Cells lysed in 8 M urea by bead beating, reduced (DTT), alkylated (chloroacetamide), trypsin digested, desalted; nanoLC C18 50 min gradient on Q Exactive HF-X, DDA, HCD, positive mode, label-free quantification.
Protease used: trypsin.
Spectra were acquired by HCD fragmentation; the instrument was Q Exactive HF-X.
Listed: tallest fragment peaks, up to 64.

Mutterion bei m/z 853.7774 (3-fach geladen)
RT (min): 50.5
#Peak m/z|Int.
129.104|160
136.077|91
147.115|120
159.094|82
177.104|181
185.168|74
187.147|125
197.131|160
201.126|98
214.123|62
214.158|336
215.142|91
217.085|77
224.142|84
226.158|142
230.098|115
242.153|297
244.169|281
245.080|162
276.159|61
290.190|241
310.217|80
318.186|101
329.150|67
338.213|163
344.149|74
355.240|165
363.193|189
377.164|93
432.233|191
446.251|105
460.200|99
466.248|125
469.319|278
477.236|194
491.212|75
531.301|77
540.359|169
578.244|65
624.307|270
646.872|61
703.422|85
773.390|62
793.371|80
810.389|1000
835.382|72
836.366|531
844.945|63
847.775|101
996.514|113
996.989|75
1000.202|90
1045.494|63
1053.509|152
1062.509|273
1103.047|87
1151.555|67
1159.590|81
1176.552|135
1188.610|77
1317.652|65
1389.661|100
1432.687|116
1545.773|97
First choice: QLIVNDMTVLDENDQQYAPKPK
Estimated confidence: 0.99
Mods: none; Molecular formula: C111H179N29O38S; Precursor error: +16.3 ppm; Bond coverage: 12 of 21; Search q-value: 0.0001; Measured neutral mass: 2558.310 Da
Ion assignments: y1-H2O = 129.104 | Y immonium = 136.077 | y1 = 147.115 | a2 = 214.158 | b2-H2O = 224.142 | y2-H2O = 226.158 | b2 = 242.153 | y2 = 244.169 | internal VND = 329.150 | b3-NH3 = 338.213 | b3 = 355.240 | y4 = 469.319 | y5 = 540.359 | y6 = 703.422 | y13^2 = 773.390 | parent-H2O^3 = 847.775 | y18^2 = 1053.509 | y19^2 = 1103.047 | y20^2 = 1159.590 | y10 = 1188.610 | y11 = 1317.652 | y12 = 1432.687 | y13 = 1545.773